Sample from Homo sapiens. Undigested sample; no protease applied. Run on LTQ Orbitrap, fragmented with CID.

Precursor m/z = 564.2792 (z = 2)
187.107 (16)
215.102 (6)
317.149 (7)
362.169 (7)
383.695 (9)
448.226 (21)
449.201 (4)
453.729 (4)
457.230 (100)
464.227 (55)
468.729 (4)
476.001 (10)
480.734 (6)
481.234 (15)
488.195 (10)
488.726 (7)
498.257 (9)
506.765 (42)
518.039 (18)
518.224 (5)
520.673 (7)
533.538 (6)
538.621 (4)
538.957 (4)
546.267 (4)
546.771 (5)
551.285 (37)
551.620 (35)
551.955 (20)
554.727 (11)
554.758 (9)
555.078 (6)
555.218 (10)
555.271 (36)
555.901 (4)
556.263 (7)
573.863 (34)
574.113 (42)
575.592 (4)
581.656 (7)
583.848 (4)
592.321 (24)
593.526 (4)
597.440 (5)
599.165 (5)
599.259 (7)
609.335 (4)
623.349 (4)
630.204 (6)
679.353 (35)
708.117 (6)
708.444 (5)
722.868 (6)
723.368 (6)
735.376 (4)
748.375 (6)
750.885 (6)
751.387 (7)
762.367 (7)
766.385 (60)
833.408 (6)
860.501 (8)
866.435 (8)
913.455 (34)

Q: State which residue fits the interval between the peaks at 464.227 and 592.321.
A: The residue matching the gap of 128.094 is lysine (K), residue mass 128.095.

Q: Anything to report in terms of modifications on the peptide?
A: No modification to report.

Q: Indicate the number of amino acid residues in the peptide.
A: It has 10 residues.

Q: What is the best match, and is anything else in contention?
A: DVFSSKGMTR
Assignment confidence: very high

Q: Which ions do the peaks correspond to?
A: 187.107 a2 | 215.102 b2 | 362.169 b3 | 383.695 y7(2+) | 448.226 y8-H2O(2+) | 449.201 b4 | 457.230 y8(2+) | 464.227 y4 | 506.765 y9(2+) | 518.224 b5-H2O | 555.271 precursor-H2O(2+) | 592.321 y5 | 679.353 y6 | 748.375 y7-H2O | 766.385 y7 | 913.455 y8

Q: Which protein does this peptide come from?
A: Ras association domain-containing protein 6 (RASSF6, Q6ZTQ3), residues 122 to 131.

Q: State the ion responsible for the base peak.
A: m/z 457.230 = y8(2+); the last 8 residues (FSSKGMTR), charge 2+.